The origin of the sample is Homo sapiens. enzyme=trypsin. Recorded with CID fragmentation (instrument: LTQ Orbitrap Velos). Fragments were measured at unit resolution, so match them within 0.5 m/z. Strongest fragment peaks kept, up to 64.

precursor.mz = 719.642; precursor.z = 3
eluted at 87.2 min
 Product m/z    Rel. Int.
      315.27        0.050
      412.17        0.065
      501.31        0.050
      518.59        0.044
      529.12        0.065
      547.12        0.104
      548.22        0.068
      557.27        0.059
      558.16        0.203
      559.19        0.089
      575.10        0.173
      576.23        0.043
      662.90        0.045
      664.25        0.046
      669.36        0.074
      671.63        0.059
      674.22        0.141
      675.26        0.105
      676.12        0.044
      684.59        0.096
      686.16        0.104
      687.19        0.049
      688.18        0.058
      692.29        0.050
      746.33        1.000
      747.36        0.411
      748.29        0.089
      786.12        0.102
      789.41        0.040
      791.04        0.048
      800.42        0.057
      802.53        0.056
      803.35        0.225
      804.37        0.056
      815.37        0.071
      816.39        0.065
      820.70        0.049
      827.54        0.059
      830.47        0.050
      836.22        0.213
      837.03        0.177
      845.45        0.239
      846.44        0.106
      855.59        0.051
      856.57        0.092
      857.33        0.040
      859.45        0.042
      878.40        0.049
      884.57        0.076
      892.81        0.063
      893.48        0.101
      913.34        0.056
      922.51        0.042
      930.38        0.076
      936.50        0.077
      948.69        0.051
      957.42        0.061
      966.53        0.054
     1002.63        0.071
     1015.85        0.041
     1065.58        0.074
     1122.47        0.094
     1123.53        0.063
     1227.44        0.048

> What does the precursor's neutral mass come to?
2155.904 Da = 3 × (m/z − 1.00728).

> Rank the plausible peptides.
AGDELTK[+8.0142]MEDEDEQGWC[+57.0215]K[+8.0142] (99%)

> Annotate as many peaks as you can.
836.22 = y(13)++ or b(8)-H2O; 558.16 = y(4); 686.16 = y(5); 786.12 = y(12)++; 559.19 = y(4) 13C; 930.38 = y(7); 815.37 = y(6); 892.81 = y(14)++; 957.42 = y(15)++; 800.42 = b(14)++; 315.27 = y(2); 501.31 = y(3); 687.19 = y(5) 13C; 1227.44 = b(11)

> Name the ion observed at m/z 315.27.
You are looking at y(2) at m/z 315.27, which corresponds to the last 2 residues (CK), charge 1+.

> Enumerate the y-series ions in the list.
y2, y3, y4, y5, y6, y7, y12, y14 and y15.

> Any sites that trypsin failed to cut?
Missed cleavages: none.

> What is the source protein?
Protein kinase C and casein kinase substrate in neurons protein 2 (PACSIN2, Q9UNF0), residues 449 to 466.